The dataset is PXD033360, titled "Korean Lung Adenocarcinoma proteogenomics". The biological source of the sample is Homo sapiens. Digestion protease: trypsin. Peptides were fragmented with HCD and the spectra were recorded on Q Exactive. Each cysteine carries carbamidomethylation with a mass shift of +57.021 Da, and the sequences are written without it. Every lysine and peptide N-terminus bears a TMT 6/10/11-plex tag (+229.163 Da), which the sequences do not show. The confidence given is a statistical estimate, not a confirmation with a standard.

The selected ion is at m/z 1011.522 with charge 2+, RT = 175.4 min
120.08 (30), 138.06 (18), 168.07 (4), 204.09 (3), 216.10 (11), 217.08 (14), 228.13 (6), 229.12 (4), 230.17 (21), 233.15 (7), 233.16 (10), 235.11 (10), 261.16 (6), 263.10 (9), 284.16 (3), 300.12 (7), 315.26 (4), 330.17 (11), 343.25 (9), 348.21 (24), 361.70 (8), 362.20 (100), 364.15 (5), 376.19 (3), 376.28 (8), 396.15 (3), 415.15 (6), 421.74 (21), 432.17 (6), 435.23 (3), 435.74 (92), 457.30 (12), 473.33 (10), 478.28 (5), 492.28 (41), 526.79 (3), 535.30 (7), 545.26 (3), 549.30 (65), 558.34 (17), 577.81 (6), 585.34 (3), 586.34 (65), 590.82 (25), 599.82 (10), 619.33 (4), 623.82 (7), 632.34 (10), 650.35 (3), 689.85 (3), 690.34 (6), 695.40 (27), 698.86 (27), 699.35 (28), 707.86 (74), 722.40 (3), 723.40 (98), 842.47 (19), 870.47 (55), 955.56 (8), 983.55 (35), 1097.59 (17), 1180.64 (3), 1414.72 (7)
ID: LNEHFLNTTDFLDTI
How sure: 99%
Modified residues: only the fixed ones | Calculated monoisotopic mass: 2021.0309 Da | Cleavages seen: 11 of 14 | Source protein: Isocitrate dehydrogenase [NADP], mitochondrial (IDH2, P48735) | Location: 427-441 | Observed mass: 2021.029 Da | Order not shown by the fragments: F11-D13, T14-I15
Peaks accounted for: 120.08 -> Imm-F, 216.10 -> internal-NT, 217.08 -> internal-TD, 228.13 -> internal-LN, 229.12 -> internal-LD, 230.17 -> whole tag, 233.15 -> y2, 233.16 -> internal-FL-CO, 235.11 -> internal-DF-CO, 261.16 -> internal-FL, 263.10 -> internal-DF, 315.26 -> a1, 330.17 -> y3-H2O, 343.25 -> b1, 364.15 -> internal-TDF, 376.19 -> internal-DFL, 432.17 -> internal-NTTD, 457.30 -> b2, 549.30 -> b7 2+, 558.34 -> a3, 586.34 -> b3, 590.82 -> b8-H2O 2+, 599.82 -> b8 2+, 650.35 -> b9 2+, 695.40 -> a4, 698.86 -> b10-H2O 2+, 699.35 -> b10-NH3 2+, 707.86 -> b10 2+, 723.40 -> b4, 842.47 -> a5, 870.47 -> b5, 955.56 -> a6, 983.55 -> b6, 1097.59 -> b7, 1180.64 -> b8-H2O, 1414.72 -> b10